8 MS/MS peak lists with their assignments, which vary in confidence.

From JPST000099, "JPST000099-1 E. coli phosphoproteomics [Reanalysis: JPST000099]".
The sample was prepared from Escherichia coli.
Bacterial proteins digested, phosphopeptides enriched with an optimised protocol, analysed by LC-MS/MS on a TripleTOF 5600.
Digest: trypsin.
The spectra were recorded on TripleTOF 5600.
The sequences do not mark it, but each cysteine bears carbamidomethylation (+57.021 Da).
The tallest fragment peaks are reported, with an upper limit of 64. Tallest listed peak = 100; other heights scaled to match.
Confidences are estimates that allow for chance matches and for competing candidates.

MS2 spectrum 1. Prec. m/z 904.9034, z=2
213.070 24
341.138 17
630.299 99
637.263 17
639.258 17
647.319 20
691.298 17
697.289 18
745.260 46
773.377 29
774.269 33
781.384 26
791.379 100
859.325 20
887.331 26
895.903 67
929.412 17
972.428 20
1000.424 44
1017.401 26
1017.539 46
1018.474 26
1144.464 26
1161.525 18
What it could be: unassigned

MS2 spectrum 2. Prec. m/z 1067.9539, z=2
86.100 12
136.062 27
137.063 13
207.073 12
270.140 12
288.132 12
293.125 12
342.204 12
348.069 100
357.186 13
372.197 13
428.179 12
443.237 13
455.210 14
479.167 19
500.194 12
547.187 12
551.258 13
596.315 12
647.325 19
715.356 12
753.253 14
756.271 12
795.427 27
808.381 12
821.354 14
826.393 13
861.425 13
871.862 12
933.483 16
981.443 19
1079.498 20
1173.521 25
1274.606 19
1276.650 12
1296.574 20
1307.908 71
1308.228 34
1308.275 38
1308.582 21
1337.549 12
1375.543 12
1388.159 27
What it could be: none found

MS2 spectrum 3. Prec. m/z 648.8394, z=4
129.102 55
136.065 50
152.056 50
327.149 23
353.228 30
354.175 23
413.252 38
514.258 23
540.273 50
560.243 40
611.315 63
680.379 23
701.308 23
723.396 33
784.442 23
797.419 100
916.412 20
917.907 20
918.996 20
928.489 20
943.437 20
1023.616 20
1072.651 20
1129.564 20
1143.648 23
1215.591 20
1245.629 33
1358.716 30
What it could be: none found

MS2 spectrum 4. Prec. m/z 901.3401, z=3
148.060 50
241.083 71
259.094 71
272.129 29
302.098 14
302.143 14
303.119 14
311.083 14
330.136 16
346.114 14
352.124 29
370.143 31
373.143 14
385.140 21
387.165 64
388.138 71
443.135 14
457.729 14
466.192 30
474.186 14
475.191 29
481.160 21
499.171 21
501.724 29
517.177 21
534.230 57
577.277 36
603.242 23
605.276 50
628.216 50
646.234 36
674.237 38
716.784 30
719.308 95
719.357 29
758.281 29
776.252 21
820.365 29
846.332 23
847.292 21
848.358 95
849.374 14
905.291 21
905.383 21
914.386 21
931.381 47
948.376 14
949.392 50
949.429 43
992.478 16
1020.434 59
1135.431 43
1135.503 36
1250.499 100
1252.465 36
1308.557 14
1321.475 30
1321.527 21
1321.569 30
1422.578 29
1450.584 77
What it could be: unassigned

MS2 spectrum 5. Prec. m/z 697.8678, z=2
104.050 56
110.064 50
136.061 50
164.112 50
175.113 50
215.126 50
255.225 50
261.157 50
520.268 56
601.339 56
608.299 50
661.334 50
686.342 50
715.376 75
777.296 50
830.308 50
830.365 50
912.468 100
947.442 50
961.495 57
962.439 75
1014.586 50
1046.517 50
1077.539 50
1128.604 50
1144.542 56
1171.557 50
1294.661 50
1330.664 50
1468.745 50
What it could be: unidentified

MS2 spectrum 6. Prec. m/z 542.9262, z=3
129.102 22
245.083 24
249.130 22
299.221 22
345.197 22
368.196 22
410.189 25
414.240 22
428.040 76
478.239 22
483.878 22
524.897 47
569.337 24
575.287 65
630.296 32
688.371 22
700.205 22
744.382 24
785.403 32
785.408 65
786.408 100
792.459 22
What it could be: unidentified

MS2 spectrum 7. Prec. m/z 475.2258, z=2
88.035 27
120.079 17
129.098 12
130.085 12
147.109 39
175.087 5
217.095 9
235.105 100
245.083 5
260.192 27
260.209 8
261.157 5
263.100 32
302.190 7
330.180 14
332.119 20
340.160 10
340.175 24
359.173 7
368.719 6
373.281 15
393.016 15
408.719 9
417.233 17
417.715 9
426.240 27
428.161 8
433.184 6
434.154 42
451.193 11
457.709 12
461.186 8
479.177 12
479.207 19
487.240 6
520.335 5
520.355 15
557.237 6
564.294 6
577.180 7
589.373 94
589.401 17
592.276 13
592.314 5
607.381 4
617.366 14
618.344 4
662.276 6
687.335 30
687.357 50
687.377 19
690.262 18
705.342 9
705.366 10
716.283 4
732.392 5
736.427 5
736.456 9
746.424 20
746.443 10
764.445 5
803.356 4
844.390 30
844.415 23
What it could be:
1) DFS[Phospho]FIIK	likely, 80%
2) another sequence or form	unlikely, 20%
Interpreted peaks:
88.035 27 unknown
120.079 17 Imm-F
129.098 12 unknown
130.085 12 y1-NH3
147.109 39 unknown
175.087 5 unknown
217.095 9 unknown
235.105 100 a2
245.083 5 unknown
260.192 27 y2
260.209 8 unknown
261.157 5 unknown
263.100 32 b2
302.190 7 unknown
330.180 14 unknown
332.119 20 b3-H3PO4
340.160 10 unknown
340.175 24 unknown
359.173 7 unknown
368.719 6 y6-H3PO4++
373.281 15 y3
393.016 15 unknown
408.719 9 unknown
417.233 17 unknown
417.715 9 y6++
426.240 27 precursor-H3PO4++
428.161 8 S[Phospho]FI internal
433.184 6 unknown
434.154 42 unknown
451.193 11 unknown
457.709 12 unknown
461.186 8 unknown
479.177 12 unknown
479.207 19 unknown
487.240 6 unknown
520.335 5 unknown
520.355 15 y4
557.237 6 unknown
564.294 6 unknown
577.180 7 b4
589.373 94 y5-H3PO4
589.401 17 unknown
592.276 13 b5-H3PO4
592.314 5 unknown
607.381 4 unknown
617.366 14 unknown
618.344 4 unknown
662.276 6 unknown
687.335 30 unknown
687.357 50 y5
687.377 19 unknown
690.262 18 b5
705.342 9 unknown
705.366 10 b6-H3PO4
716.283 4 unknown
732.392 5 unknown
736.427 5 y6-H3PO4
736.456 9 unknown
746.424 20 unknown
746.443 10 unknown
764.445 5 unknown
803.356 4 b6
844.390 30 unknown
844.415 23 unknown

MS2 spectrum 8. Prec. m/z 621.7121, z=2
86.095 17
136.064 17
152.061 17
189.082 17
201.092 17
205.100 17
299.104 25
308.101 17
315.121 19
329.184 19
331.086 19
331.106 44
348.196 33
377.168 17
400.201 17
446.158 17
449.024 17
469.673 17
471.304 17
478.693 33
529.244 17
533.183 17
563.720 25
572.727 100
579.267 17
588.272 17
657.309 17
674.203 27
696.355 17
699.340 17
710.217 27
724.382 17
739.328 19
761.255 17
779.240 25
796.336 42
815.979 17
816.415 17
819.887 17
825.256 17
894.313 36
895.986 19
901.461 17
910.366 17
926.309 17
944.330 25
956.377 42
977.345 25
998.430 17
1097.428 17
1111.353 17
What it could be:
1) STCGCGSSFS[Phospho]I	likely, 70%
2) STCGCGSS[Phospho]FSI	unlikely, 10%
3) another sequence or form	unlikely, 20%
The site of the modification is ambiguous.
Interpreted peaks (top candidate):
86.095 17 Imm-L/I
136.064 17 unknown
152.061 17 unknown
189.082 17 unknown
201.092 17 unknown
205.100 17 unknown
299.104 25 y2
308.101 17 unknown
315.121 19 unknown
329.184 19 unknown
331.086 19 unknown
331.106 44 b3-H2O
348.196 33 y3-H3PO4
377.168 17 unknown
400.201 17 unknown
446.158 17 unknown
449.024 17 unknown
469.673 17 unknown
471.304 17 unknown
478.693 33 unknown
529.244 17 unknown
533.183 17 unknown
563.720 25 unknown
572.727 100 precursor-H3PO4++
579.267 17 y6-H3PO4
588.272 17 unknown
657.309 17 unknown
674.203 27 unknown
696.355 17 unknown
699.340 17 unknown
710.217 27 b7
724.382 17 unknown
739.328 19 unknown
761.255 17 unknown
779.240 25 b8-H2O
796.336 42 y8-H3PO4
815.979 17 unknown
816.415 17 unknown
819.887 17 unknown
825.256 17 unknown
894.313 36 y8
895.986 19 unknown
901.461 17 unknown
910.366 17 unknown
926.309 17 b9-H2O
944.330 25 b9
956.377 42 y9-H3PO4
977.345 25 unknown
998.430 17 unknown
1097.428 17 unknown
1111.353 17 unknown